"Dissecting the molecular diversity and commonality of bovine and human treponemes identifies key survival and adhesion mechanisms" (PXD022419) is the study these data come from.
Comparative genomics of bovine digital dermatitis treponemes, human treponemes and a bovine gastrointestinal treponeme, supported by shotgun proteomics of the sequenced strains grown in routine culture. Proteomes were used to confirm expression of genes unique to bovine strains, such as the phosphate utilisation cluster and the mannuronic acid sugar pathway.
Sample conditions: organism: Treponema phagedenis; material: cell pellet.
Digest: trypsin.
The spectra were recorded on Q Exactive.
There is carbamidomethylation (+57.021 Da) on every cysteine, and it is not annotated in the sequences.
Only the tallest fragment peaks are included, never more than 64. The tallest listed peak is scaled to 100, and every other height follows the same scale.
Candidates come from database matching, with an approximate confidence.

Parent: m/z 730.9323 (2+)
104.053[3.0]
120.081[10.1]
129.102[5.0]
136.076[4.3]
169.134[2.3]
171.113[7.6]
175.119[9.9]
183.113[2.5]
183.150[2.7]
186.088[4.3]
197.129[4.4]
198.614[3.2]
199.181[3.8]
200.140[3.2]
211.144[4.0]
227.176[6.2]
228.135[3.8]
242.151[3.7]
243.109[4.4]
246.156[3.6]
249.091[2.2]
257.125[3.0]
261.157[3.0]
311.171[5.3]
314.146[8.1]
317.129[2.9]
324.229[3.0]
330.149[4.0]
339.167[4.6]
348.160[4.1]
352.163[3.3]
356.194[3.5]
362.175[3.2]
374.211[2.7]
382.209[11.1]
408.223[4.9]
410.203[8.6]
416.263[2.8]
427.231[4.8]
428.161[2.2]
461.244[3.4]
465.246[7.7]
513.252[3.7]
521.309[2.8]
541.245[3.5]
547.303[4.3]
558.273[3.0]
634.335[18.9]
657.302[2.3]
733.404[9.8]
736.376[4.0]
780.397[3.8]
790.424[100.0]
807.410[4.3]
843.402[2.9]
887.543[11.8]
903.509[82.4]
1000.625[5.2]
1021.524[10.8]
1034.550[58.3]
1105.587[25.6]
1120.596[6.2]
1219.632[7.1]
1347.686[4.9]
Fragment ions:
imm M 104.053
imm F 120.081
y1-H2O+ 129.102
b2-H2O+ 183.113
y2+ 261.157
b3-H2O+ 330.149
b3+ 348.160
y3+ 408.223
b4+ 461.244
y4+ 521.309
y8+ 887.543
y9+ 1000.625
Candidate sequences:
  VTM(ox)LLGVPLLFNK (90%)
Modified residues: oxidation on M3
Chemical formula: C69H117N15O17S
Calculated mass: 1459.8473 Da
Explained intensity: 11%
Order taken from the database: V1-M3, G6-L9, N12-K13
Likely also present: LGANAMLGVSMAVAR, 2+, precursor 730.89. Ions: b2+ 171.113, y1+ 175.119, b3+ 242.151, y2+ 246.156, b4+ 356.194, y4+ 416.263, b5+ 427.231, y5+ 547.303, b6+ 558.273, y6+ 634.335, y7+ 733.404, y8+ 790.424, y9+ 903.509, y10+ 1034.550, y11+ 1105.587, y12+ 1219.632, y14+ 1347.686